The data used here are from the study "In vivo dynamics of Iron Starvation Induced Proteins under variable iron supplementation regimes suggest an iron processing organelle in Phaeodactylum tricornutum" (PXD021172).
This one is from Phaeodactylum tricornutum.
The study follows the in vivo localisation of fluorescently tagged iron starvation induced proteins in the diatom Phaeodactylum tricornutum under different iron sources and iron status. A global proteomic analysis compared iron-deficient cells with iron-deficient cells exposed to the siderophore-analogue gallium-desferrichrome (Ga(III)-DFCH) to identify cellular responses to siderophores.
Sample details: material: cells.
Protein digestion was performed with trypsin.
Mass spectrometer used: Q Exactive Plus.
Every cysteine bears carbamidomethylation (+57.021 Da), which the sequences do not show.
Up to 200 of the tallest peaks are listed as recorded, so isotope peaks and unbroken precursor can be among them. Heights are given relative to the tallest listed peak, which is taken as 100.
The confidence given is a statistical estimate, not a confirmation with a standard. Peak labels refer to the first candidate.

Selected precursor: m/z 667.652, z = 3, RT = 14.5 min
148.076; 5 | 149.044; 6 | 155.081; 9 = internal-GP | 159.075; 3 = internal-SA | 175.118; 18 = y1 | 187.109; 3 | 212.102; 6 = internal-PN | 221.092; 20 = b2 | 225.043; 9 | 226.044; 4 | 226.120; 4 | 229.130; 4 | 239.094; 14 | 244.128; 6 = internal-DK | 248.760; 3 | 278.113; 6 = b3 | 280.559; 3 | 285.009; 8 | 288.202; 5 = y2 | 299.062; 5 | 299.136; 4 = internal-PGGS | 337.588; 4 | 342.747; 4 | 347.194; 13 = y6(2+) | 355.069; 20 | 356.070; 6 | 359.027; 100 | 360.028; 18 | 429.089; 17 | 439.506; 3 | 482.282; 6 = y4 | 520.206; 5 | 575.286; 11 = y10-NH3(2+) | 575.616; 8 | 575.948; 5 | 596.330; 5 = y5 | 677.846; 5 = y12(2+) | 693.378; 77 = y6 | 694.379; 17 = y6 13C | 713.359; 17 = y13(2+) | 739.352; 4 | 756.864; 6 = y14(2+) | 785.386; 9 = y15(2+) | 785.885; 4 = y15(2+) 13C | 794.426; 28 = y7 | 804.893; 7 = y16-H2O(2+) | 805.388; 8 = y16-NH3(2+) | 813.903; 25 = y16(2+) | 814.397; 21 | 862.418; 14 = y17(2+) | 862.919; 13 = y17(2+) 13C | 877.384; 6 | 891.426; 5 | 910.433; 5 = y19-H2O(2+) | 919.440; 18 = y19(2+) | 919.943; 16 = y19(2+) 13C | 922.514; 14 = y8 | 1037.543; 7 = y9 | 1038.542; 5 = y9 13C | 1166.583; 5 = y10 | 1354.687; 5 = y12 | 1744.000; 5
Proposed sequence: YGGPGGSASTEDKTPNGHLR
Probability correct: 0.99
PTMs: none
Intensity explained: 58%
Bond coverage: 17 of 19
Species: Phaeodactylum tricornutum
Neutral mass: 1999.934 Da
Order not shown by the fragments: S9-T10, G17-H18